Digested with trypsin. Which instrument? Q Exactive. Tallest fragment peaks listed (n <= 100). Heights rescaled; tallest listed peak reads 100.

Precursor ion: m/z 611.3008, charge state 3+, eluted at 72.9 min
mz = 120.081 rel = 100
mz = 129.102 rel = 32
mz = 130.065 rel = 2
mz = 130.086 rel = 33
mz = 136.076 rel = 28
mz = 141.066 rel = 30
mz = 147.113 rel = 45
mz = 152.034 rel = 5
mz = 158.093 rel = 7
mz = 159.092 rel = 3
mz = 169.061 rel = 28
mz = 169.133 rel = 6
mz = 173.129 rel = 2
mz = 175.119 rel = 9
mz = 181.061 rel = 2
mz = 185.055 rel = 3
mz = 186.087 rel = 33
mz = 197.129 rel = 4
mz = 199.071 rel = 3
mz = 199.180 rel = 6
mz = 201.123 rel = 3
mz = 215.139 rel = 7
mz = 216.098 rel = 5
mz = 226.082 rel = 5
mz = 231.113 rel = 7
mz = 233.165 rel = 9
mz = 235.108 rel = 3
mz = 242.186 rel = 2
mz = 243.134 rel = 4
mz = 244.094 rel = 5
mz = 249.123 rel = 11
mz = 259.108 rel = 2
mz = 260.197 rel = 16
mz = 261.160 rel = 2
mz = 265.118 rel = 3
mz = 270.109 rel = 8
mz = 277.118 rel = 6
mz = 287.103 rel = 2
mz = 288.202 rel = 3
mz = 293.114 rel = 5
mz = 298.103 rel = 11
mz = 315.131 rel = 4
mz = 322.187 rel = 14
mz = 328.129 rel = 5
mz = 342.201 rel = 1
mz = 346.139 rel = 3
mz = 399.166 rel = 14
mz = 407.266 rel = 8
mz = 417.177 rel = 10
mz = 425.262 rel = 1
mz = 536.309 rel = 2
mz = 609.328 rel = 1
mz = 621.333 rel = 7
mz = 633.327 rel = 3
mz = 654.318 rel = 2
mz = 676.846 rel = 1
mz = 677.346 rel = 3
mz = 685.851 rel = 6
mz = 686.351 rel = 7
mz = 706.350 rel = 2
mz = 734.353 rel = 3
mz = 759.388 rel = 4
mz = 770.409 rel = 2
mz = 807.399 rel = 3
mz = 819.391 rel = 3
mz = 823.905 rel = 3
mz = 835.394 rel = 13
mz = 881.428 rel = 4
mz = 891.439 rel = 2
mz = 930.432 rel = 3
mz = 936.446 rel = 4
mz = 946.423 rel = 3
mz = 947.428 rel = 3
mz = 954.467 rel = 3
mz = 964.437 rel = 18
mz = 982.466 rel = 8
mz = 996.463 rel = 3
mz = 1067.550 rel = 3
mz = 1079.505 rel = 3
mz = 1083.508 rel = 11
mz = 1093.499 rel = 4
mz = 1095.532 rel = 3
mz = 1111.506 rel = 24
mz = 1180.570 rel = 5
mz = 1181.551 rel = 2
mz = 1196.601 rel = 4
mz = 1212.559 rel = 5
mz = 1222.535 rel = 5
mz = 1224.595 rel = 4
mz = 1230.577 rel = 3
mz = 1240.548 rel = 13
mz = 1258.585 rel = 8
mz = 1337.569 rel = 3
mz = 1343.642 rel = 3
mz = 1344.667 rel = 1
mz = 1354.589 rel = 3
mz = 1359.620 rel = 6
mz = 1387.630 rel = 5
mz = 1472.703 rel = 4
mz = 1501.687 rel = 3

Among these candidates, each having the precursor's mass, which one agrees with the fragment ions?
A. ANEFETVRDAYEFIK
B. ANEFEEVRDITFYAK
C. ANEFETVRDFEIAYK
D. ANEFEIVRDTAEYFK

Answer: A
Match counts for b and y ions: 11 for A, 7 for B, 8 for C and 7 for D.

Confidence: 0.99
Peak labels: 147.113 -> y1 +K, 260.197 -> y2 +I, 407.266 -> y3 +F, 536.309 -> y4 +E, 770.409 -> y6 +AY, 621.333 -> y10++, 685.851 -> y11++ +E, 759.388 -> y12++ +F, 823.905 -> y13++ +E, 186.087 -> b2 +AN, 315.131 -> b3 +E, 129.102 -> y1-H2O, 130.086 -> y1-NH3, 242.186 -> y2-H2O, 676.846 -> y11-H2O++, 169.061 -> b2-NH3, 298.103 -> b3-NH3, 930.432 -> b8-NH3, 158.093 -> a2, 173.129 -> TV-CO internal, 201.123 -> TV internal, 216.098 -> NE-CO internal, 226.082 -> NE-H2O internal, 233.165 -> FI-CO internal, 235.108 -> AY internal, 244.094 -> NE internal, 249.123 -> EF-CO internal, 259.108 -> EF-H2O internal, 261.160 -> FI internal, 265.118 -> YE-CO internal, 277.118 -> EF internal, 293.114 -> YE internal, 120.081 -> imm F, 136.076 -> imm Y, 686.351 -> y11++ isotope